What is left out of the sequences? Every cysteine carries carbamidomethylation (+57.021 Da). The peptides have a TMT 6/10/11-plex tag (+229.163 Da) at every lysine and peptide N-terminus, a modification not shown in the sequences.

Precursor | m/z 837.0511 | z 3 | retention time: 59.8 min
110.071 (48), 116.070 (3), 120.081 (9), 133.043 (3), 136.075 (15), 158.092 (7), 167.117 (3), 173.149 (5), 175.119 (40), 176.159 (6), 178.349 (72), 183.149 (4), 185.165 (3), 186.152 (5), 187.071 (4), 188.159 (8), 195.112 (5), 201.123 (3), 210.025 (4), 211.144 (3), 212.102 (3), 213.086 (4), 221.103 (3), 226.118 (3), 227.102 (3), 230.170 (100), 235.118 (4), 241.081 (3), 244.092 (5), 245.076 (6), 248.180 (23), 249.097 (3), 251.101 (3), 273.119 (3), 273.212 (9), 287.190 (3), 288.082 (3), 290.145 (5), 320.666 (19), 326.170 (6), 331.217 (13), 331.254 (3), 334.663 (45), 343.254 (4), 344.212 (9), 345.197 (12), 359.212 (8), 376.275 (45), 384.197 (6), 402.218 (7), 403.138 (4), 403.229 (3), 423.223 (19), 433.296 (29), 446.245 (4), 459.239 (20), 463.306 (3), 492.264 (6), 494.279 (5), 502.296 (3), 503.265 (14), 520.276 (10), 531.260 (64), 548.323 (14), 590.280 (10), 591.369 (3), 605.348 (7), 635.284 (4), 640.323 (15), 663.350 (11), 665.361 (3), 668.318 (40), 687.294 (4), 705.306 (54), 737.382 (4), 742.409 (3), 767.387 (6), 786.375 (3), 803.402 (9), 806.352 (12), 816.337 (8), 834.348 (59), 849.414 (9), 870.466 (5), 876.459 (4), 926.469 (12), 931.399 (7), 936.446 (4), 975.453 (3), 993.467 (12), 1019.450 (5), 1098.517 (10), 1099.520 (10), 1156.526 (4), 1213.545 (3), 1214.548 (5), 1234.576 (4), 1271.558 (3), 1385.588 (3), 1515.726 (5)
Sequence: NDMDEPPPLDYGSGEDDGK (prob. 0.99)
Chemical formula: C100[13C]8H163N23[15N]2O41S
Monoisotopic mass: 2508.1368 Da
Mass error: -2.1 ppm
Explained intensity: 40%
Observed mass: 2508.131 Da
Peaks accounted for:
mz,ion
376.28,y1
433.30,y2
548.32,y3
663.35,y4
849.41,y6
936.45,y7
993.47,y8
1156.53,y9
1271.56,y10
344.21,b1
459.24,b2
590.28,b3
705.31,b4
834.35,b5
931.40,b6
975.45,y8-18
687.29,b4-18
816.34,b5-18
806.35,a5
288.08,internal-DDG
326.17,internal-PLD
423.22,internal-PPLD
520.28,internal-PPPLD
136.08,immonium Y
230.17,intact tag

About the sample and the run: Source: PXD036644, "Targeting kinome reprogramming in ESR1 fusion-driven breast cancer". Species listed for the study: Homo sapiens and Mus musculus. The study profiles proteome, phosphoproteome and enriched kinome of estrogen receptor-positive breast cancer patient-derived xenograft tumors, including ESR1 fusion-driven models, to find kinase reprogramming that could be targeted. Tumors were compared in multiplexed TMT experiments with deep fractionation and by targeted kinobead assays. Sample details: material: patient-derived xenograft tumor; clinical group: ER-positive breast cancer; fraction: 04. Proteins were proteolysed with trypsin. Precursors were fragmented using HCD; instrument: LTQ Orbitrap.